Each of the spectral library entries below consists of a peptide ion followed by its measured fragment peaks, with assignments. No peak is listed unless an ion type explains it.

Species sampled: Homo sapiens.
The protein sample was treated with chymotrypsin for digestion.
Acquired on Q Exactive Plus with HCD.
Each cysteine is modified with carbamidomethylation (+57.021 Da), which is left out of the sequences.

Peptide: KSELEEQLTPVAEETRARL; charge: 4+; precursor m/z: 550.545
101.0711 40 imm(Q)
102.0551 50 imm(E)
132.1016 51 y1
169.1332 74 internal PV-28
197.1277 58 internal PV
215.1382 55 internal LT
308.6978 38 y5(2+)
381.2154 149 y10(3+)
458.2600 41 b4
473.2579 92 y8(2+)
522.7926 88 y9(2+)
529.7700 60 b9(2+)
546.2921 33 precursor-17(4+)
562.8092 35 y10-17(2+)
571.3189 999 y10(2+)
587.3022 72 b5
613.3342 34 y11-17(2+)
621.8427 234 y11(2+)
669.3798 37 y12-18(2+)
678.3850 101 y12(2+)
716.3448 73 b6
827.3776 32 b7-17
844.4026 172 b7
957.4863 64 b8
Posterior probability: 99%

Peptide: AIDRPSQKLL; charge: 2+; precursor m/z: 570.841
132.1019 49 y1
157.1335 553 a2
185.1282 163 b2
245.1858 229 y2
373.2816 61 y3
440.2368 61 b8-17(2+)
448.7504 106 b8(2+)
456.2567 139 b4
496.2874 604 b9-18(2+)
505.2927 999 b9(2+)
561.8362 52 precursor-18(2+)
562.3327 92 precursor-17(2+)
640.3429 89 b6
740.4043 104 a7
768.3998 539 b7
896.4929 598 b8
956.5529 77 y8
Posterior probability: 99%

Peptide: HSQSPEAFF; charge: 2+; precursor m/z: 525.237
110.0713 106 imm(H)
120.0808 999 imm(F)
166.0859 354 y1
191.1175 36 internal AF-28
219.1122 20 internal AF
225.0982 33 b2
227.1024 24 internal PE
269.1237 21 b5(2+)
298.1376 26 internal PEA
313.1539 91 y2
333.6448 30 b6(2+)
353.1566 21 b3
369.1613 29 b7(2+)
422.1779 40 b4-18
440.1887 91 b4
666.2812 166 b6
709.3224 58 a7
719.3066 67 b7-18
737.3187 248 b7
856.3910 32 a8
866.3743 24 b8-18
884.3817 45 b8
Posterior probability: 99%